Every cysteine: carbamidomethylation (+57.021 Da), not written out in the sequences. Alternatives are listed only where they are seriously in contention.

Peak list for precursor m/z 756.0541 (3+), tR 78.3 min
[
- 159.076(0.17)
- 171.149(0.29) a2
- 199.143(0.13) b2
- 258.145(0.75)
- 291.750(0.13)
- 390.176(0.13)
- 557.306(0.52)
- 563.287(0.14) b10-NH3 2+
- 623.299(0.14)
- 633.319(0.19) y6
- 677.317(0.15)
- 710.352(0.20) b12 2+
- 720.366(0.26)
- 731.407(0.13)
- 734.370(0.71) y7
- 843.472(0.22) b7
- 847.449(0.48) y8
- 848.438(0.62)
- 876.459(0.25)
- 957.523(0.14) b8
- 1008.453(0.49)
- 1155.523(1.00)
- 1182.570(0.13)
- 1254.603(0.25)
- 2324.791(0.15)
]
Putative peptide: VVYRPDINQGNYLTANDVSK, probability 90%
PTMs: none; Precursor error: +0.7 ppm; Explained intensity: 32%; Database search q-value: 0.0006; Taxon: Escherichia coli; Measured neutral mass: 2265.140 Da; Order not shown by the fragments: Y3-I7, Q9-Y12, A15-K20

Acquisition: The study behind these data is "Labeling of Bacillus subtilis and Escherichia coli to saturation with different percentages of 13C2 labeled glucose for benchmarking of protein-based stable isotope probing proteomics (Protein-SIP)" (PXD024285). The study covers Escherichia coli and Bacillus subtilis subsp. subtilis 6051-HGW. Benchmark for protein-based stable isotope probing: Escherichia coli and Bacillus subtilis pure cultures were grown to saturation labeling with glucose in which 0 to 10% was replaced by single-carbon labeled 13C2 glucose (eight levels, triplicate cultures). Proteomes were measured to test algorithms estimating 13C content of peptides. Experimental condition: strain: K12; material: cells; medium: M9 minimal medium with glucose; treatment: glucose-2-13C labeling; dose: 0% 13C2 glucose (natural abundance). The enzyme used for digestion was trypsin. Fragmentation by HCD; spectra measured on Q Exactive Plus.